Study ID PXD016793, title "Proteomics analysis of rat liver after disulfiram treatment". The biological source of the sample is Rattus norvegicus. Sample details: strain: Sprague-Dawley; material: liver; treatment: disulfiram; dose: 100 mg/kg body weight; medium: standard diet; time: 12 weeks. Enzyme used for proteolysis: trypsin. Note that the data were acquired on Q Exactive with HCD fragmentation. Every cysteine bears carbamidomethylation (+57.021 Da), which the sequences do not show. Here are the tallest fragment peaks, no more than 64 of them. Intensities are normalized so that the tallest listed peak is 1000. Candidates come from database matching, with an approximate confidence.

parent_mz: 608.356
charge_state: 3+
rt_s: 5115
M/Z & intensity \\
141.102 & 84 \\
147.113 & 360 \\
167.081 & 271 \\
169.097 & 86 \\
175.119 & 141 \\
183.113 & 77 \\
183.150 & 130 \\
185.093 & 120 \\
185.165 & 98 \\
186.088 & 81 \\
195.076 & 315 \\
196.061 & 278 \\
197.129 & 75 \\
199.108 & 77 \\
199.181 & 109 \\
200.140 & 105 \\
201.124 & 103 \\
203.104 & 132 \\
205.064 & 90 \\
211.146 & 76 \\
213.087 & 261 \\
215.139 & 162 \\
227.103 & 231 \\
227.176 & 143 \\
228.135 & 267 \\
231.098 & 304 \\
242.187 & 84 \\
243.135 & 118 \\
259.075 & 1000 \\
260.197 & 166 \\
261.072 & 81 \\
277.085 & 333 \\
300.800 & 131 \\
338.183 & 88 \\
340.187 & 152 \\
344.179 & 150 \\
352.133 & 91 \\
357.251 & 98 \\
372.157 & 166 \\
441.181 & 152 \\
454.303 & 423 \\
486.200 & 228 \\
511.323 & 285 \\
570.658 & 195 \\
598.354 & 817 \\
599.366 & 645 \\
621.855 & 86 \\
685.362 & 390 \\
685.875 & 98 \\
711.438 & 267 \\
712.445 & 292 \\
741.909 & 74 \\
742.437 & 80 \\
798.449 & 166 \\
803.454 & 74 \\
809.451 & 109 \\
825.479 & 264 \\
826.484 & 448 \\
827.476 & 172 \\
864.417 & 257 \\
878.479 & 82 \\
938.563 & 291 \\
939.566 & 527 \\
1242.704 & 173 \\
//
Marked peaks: y1 at 147.113, y2 at 260.197, y7 at 803.454, y11 at 1242.704, y11++ at 621.855, y13++ at 742.437, b2 at 211.146, b3 at 340.187, y2-H2O at 242.187, y14-NH3++ at 798.449, a2 at 183.150
Sequence: LPELKPVDKESEVVLK
Conf.: very likely, 90%
PTMs: none; Theoretical neutral mass: 1822.0452 Da; Cleavages seen: 6 of 15; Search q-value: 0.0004; Species: Rattus norvegicus; Neutral mass: 1822.046 Da
Probable second peptide in the scan: EM[+15.9949]LNISGPPLK (2+, m/z 607.83): b2 at 277.085, y3 at 357.251, y4 at 454.303, y5 at 511.323, y6 at 598.354, y7 at 711.438, y8 at 825.479, y9 at 938.563